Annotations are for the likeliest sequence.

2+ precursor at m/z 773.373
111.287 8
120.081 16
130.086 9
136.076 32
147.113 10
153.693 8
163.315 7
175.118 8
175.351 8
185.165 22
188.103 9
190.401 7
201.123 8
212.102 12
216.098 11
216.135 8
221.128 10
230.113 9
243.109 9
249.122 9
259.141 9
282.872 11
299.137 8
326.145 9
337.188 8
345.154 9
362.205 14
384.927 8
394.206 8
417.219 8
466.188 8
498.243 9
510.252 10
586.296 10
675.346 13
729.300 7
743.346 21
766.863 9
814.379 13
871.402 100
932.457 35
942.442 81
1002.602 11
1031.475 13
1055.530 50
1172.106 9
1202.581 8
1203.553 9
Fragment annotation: y1 175.118, y4 417.219, y6 743.346, y7 814.379, y8 871.402, y9 942.442, y10 1055.530, y11 1202.581, b3 243.109, b7 675.346, b4-H2O 326.145, b6-H2O 586.296, int(QT-H2O) 212.102, int(TF-CO) 221.128, int(QT) 230.113, int(TF) 249.122, int(TFL) 362.205, Imm-F 120.081, Imm-Y 136.076
Match: GGQTFLAGAYYGQGR - 0.99
Mods: none
Elemental formula: C69H100N20O21
Matched intensity: 59%
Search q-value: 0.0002
Source protein: Si:ch211-210b2.2 (LOC115569421, A0A671THX7)
Position in protein: 260-274
Observed mass: 1544.731 Da
Residues the ladder does not order: G1-Q3, G12-G14

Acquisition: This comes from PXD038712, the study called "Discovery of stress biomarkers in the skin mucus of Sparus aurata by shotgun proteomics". The biological material was derived from Sparus aurata. Protein cleavage by trypsin. The experiment used Q Exactive as its mass spectrometer.